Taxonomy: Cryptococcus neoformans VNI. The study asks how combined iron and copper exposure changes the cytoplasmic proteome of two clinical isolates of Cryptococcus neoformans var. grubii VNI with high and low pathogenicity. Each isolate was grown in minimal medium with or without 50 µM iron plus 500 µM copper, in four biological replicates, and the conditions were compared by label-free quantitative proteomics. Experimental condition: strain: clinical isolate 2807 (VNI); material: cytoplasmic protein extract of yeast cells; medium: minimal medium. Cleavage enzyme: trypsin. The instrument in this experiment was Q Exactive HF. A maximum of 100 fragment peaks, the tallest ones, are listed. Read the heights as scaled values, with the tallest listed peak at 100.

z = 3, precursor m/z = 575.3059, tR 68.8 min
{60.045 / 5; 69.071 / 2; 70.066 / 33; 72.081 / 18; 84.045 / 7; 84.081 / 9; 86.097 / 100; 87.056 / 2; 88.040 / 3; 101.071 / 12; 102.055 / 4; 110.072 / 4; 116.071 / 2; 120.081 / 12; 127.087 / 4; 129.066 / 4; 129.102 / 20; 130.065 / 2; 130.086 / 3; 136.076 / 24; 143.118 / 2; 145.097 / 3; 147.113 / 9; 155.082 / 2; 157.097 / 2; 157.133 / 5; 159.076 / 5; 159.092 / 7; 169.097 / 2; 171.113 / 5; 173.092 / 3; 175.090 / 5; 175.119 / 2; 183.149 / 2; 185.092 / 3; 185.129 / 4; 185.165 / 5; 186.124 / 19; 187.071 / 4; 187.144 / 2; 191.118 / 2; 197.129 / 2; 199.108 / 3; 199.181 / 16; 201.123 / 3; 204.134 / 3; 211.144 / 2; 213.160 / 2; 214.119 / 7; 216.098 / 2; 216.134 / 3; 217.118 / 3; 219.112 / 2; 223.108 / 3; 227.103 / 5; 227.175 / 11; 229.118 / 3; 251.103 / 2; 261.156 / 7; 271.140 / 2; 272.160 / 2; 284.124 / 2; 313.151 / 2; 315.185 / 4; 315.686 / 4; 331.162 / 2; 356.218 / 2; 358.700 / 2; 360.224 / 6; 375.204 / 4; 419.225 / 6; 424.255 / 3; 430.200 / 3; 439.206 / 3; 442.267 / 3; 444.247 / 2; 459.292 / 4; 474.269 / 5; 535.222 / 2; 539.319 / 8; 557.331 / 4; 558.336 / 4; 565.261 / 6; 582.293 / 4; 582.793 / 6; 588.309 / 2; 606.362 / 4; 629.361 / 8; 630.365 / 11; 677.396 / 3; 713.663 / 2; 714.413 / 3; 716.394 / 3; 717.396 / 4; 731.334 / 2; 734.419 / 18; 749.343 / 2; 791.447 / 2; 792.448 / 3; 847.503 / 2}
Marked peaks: 60.05: Imm-S, 70.07: Imm-P, 72.08: Imm-V, 84.05: Imm-E-18, 84.08: Imm-K-17, 86.10: Imm-L/I, 87.06: Imm-N, 101.07: Imm-Q, 102.06: Imm-E, 120.08: Imm-F, 129.07: int(GA), 129.10: y1-18, 130.09: y1-17, 136.08: Imm-Y, 143.12: int(IG-28), 147.11: y1, 157.10: int(SP-28), 159.08: a2, 171.11: int(IG), 185.09: int(SP), 186.12: int(VN-28), 187.07: b2, 191.12: int(AF-28), 214.12: int(VN), 216.10: int(SQ), 219.11: int(AF), 223.11: int(YS-28), 251.10: int(YS), 261.16: y2, 313.15: int(PSQ), 360.22: y3, 375.20: int(GAFV), 424.26: y8^2, 430.20: b8-18^2, 439.21: b8^2, 442.27: y4-17, 459.29: y4, 565.26: b5, 606.36: y5, 677.40: y6, 717.40: y7-17, 731.33: b7-18, 734.42: y7, 749.34: b7, 847.50: y8
Candidates, best first:
#1 GEKYSPSQIGAFVVNK: very high, 99%
Chemical formula: C78H122N20O24 | Calculated monoisotopic mass: 1722.8941 Da | Mass error: +1.0 ppm | Share of listed intensity explained: 65% | Backbone bonds with an ion: 11 of 15 | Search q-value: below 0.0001 | Organism: Cryptococcus neoformans | Residues the ladder does not order: G1-E2, K3-S5, P6-S7